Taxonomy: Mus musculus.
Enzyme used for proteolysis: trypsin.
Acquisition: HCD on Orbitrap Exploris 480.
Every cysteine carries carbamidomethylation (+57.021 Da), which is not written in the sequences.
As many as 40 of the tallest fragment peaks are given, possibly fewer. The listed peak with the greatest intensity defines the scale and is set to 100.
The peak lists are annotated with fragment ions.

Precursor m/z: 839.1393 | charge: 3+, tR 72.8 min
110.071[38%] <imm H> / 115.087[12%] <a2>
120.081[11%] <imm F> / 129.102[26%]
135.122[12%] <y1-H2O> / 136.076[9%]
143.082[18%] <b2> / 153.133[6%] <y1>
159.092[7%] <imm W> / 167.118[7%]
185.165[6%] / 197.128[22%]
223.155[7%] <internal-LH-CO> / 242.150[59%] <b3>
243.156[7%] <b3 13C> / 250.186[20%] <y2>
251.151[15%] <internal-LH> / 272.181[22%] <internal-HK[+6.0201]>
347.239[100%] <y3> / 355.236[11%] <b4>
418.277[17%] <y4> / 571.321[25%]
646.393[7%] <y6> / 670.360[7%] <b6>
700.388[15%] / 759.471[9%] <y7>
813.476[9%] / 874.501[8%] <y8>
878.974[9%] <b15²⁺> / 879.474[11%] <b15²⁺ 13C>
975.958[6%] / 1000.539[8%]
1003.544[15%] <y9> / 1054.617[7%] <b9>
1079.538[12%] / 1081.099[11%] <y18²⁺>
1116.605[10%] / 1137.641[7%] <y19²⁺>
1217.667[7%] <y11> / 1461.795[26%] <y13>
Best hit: AAVLWELHK[+6.0201]PFTIEDIEVAPPK[+6.0201]
P(correct): 99%
Chemical formula: C107[13C]12H183N27O32; Bond coverage: 14 of 21; From protein: Alcohol dehydrogenase 1 (Adh1, P00329); Position in protein: 12-33; Taxon: Mus musculus; Order taken from the database: W5-E6, L7-K9, P10-F11, T12-I13, E17-V18